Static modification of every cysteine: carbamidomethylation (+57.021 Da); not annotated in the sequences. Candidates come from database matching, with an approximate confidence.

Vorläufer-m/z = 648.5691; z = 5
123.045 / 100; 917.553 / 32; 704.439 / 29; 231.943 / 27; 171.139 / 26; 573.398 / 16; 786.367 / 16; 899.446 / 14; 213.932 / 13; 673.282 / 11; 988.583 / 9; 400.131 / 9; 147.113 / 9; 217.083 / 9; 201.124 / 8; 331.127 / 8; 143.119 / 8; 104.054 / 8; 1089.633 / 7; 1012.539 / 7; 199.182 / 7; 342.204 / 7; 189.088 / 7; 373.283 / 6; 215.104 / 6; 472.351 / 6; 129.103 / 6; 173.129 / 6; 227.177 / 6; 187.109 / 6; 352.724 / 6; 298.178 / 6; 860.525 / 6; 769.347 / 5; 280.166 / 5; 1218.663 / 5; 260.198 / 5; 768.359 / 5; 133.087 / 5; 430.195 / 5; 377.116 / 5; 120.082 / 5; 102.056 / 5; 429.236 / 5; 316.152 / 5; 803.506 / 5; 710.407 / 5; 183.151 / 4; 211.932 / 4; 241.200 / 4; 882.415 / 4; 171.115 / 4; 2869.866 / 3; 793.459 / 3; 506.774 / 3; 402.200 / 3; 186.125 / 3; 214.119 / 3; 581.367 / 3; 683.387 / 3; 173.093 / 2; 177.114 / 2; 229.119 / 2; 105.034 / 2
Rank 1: SENVQDLLLLDVTPLSLGIETAGGVMTVLIK - 0.99
Modified residues: none | Theoretical neutral mass: 3237.7782 Da | Precursor mass error: +9.5 ppm | Bonds covered: 18 of 30 | Protein match: Heat shock cognate 71 kDa protein (HSPA8, P11142) | Protein positions: 385-415 | Stretches of unproven order: S1-E2, Q5-D6, L10-E20
Peak labels:
immonium E	102.056
immonium M	104.054
y1-H2O	129.103
int. LG-CO	143.119
y1	147.113
int. LG	171.115
int. TA	173.093
int. VT-CO	173.129
int. NV-CO	186.125
int. DV-CO	187.109
a2	189.088
int. LL-CO	199.182
int. VT	201.124
int. NV	214.119
int. DV	215.104
b2	217.083
int. LL	227.177
int. DL	229.119
y2	260.198
int. VTP-H2O	280.166
int. VTP	298.178
int. DVT	316.152
b3	331.127
int. DLL	342.204
y6++	352.724
y3	373.283
a4	402.200
int. LDVT	429.236
b4	430.195
y4	472.351
y5	573.398
int. PLSLGI	581.367
b6	673.282
y6	704.439
b7-H2O	768.359
b7-NH3	769.347
b7	786.367
y7	803.506
y8	860.525
b8-NH3	882.415
b8	899.446
y9	917.553
y10	988.583
b9	1012.539
y11	1089.633

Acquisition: The analysed material came from Homo sapiens. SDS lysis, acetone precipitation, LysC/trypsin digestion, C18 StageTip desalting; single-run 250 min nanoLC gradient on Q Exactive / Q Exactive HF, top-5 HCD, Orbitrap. Conditions of this sample: material: cell line; clinical group: cervical cancer; strain: ME180. The protease here was trypsin. Fragmentation by HCD.